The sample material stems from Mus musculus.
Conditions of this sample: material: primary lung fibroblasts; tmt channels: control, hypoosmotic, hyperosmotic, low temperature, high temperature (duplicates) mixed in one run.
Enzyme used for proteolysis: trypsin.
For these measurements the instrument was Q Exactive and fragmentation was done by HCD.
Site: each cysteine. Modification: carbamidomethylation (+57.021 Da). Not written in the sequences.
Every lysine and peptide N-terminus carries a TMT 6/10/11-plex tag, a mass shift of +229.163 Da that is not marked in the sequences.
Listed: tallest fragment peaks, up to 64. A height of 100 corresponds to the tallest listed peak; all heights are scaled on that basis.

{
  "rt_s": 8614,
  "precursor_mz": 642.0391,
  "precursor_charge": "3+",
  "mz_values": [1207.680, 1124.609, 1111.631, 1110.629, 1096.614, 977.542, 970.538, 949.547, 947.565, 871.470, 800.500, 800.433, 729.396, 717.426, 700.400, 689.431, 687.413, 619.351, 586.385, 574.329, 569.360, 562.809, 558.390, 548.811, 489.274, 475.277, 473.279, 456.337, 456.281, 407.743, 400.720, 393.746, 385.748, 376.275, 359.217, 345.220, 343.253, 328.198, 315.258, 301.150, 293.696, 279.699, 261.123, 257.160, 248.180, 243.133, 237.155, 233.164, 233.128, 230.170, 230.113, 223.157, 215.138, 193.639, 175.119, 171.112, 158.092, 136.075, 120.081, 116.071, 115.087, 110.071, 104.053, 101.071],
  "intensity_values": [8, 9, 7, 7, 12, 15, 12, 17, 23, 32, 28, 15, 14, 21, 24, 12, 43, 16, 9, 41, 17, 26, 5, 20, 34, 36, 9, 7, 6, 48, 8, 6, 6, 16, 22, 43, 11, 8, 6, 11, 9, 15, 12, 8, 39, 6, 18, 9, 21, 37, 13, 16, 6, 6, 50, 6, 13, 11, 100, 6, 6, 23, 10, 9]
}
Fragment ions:
- 175.119: y1 +R
- 345.220: y3 +AV
- 473.279: y4 +Q
- 574.329: y5 +T
- 687.413: y6 +L
- 800.500: y7 +L
- 947.565: y8 +F
- 1110.629: y9 +Y
- 1207.680: y10 +P
- 193.639: b1++ +R
- 237.155: b2++ +S
- 586.385: b3 +L
- 293.696: b3++
- 717.426: b4 +M
- 359.217: b4++
- 407.743: b5++ +P
- 977.542: b6 +Y
- 489.274: b6++
- 1124.609: b7 +F
- 562.809: b7++
- 619.351: b8++ +L
- 158.092: y1-NH3
- 257.160: y2-NH3
- 328.198: y3-NH3
- 569.360: b3-NH3
- 700.400: b4-NH3
- 558.390: a3
- 689.431: a4
- 949.547: a6
- 1096.614: a7
- 171.112: AV internal
- 215.138: LT internal
- 230.113: TQ internal
- 233.128: PY-CO internal
- 261.123: PY internal
- 301.150: TQA internal
- 456.281: LLTQ internal
- 101.071: immonium Q
- 104.053: immonium M
- 120.081: immonium F
- 136.075: immonium Y
- 230.170: cleaved tag
- 1111.631: y9 isotope
Proposed peptide: RSLMPYFLLTQAVR, 99%
Molecular formula: C86[13C]4H147N22[15N]O21S; Precursor mass error: -0.6 ppm; Share of listed intensity explained: 73%; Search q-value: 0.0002; Source protein: 26S proteasome non-ATPase regulatory subunit 3 (Psmd3, P14685); Location: 351-364; Taxon: Mus musculus; Measured neutral mass: 1923.095 Da; Order taken from the database: A12-V13